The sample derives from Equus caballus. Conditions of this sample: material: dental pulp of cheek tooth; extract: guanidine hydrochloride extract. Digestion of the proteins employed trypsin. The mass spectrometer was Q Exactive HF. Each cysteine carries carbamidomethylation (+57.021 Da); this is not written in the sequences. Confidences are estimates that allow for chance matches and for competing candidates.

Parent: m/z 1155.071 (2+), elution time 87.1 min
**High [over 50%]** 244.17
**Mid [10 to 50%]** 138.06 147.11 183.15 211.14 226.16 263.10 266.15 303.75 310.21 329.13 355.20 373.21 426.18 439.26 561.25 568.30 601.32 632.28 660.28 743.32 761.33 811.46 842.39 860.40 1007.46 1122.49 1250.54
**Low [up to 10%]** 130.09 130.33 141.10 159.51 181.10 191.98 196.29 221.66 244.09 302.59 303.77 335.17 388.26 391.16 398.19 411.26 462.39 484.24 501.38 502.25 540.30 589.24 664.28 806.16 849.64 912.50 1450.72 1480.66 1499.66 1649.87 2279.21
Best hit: PPACYATVFDQFTPLVEEPK (confidence 0.90)
Share of listed intensity explained: 81% | Observed mass: 2308.127 Da | Cleavage: one end was not made by the enzyme | Residues the ladder does not order: P1-A3, P14-L15
Peak labels:
130.09: y1-NH3
147.11: y1
183.15: int(PL-CO)
211.14: int(PL)
226.16: y2-H2O
244.09: int(DQ)
244.17: y2
263.10: int(FD)
266.15: b3
310.21: int(PLV)
329.13: int(PAC)
355.20: y3-H2O
373.21: y3
391.16: int(FDQ)
398.19: a4
411.26: int(TPLV)
426.18: b4
439.26: int(PLVE)
484.24: y4-H2O
502.25: y4
561.25: a5
568.30: int(PLVEE)
589.24: b5
601.32: y5
632.28: a6
660.28: b6
743.32: b7-H2O
761.33: b7
811.46: y7
842.39: b8-H2O
860.40: b8
912.50: y8
1007.46: b9
1122.49: b10
1250.54: b11
1480.66: b13-H2O